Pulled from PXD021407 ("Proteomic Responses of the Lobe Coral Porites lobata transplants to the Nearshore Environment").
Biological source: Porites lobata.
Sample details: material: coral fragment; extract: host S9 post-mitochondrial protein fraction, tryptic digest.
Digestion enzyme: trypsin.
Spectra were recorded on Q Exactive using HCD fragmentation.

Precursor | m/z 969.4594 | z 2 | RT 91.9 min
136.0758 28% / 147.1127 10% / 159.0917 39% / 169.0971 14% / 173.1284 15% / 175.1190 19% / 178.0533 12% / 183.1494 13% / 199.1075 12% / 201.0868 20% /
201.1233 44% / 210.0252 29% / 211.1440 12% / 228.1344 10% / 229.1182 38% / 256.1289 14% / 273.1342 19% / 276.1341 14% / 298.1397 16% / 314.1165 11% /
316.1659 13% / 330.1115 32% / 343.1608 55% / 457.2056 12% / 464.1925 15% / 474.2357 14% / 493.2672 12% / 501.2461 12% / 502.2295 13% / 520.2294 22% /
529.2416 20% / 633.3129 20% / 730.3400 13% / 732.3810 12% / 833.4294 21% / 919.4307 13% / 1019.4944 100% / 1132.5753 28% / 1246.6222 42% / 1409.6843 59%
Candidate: DINWYNIGETVLNC(cam)AR
Confidence: confident, 99%
Modifications: carbamidomethylation on C14
Formula: C84H128N24O27S
Calculated monoisotopic mass: 1936.9101 Da
Precursor mass error: -3.0 ppm
Bond coverage: 11 of 15
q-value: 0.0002
Protein: Lysosomal dipeptide transporter MFSD1 (PLOB_00021622, A0ABN8RNU1)
Measured neutral mass: 1936.904 Da
Order not shown by the fragments: D1-I2, G8-E9, N13-A15
Annotated peaks:
mz,ion
1019.4944,y9
1409.6843,y12
343.1608,b3
201.1233,a2
1246.6222,y11
159.0917,Imm-W
229.1182,b2
1132.5753,y10
136.0758,Imm-Y
520.2294,y4
833.4294,y7
529.2416,b4
633.3129,y5
175.1190,y1
464.1925,NWY internal
919.4307,b7
732.3810,y6
501.2461,y9-H2O++
228.1344,IN internal